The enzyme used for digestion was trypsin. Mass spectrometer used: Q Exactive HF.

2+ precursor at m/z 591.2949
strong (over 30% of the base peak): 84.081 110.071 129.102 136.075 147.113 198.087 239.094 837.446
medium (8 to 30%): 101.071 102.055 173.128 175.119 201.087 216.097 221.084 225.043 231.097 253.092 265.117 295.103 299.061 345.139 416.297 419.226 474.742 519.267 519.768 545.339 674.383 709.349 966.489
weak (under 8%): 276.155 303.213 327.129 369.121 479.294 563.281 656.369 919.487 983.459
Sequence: GSAEYEELRK
Confidence: near certain
Formula: C50H80N14O19
Theoretical neutral mass: 1180.5724 Da
Precursor error: +2.4 ppm
Matched intensity: 69%
Bond coverage: 8 of 9
Precursor neutral mass: 1180.575 Da
Peak assignments:
* 84.081 = immonium K-NH3
* 102.055 = immonium E
* 129.102 = y_1-H2O
* 136.075 = immonium Y
* 147.113 = y_1
* 198.087 = b_3-H2O
* 201.087 = AE internal
* 216.097 = b_3
* 303.213 = y_2
* 327.129 = b_4-H2O
* 345.139 = b_4
* 416.297 = y_3
* 419.226 = y_6++
* 474.742 = y_7-H2O++
* 519.267 = y_8++
* 519.768 = y_8++ M+1
* 545.339 = y_4
* 656.369 = y_5-H2O
* 674.383 = y_5
* 837.446 = y_6
* 966.489 = y_7